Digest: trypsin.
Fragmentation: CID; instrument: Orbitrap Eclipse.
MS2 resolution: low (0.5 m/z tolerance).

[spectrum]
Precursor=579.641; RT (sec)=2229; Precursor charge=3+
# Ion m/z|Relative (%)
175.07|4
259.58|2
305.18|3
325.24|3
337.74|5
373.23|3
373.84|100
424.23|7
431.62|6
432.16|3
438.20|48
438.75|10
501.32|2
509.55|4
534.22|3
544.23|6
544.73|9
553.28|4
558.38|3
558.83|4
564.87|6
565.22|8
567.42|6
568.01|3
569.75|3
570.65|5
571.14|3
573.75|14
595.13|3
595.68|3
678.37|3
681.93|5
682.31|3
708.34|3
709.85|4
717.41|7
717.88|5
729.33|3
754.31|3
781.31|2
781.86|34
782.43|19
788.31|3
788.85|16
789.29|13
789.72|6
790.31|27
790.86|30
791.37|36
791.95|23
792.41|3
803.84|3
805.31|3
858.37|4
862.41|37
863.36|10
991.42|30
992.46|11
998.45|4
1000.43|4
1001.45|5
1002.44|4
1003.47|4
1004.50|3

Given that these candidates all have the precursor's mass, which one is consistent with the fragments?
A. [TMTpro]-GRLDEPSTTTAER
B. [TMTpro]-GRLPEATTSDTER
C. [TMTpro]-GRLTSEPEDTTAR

(A)

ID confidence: very high, 99%
Peak identities:
- 175.07: y1
- 678.37: y6
- 862.41: y8
- 991.42: y9
- 373.84: b4(2+)
- 438.20: b5(2+)
- 681.93: b10(2+)
- 717.41: b11(2+)
- 781.86: b12(2+)
- 544.73: y10-18(2+)
- 501.32: b2-17
- 573.75: prec-18(3+)
- 863.36: y8 M+1
- 992.46: y9 M+1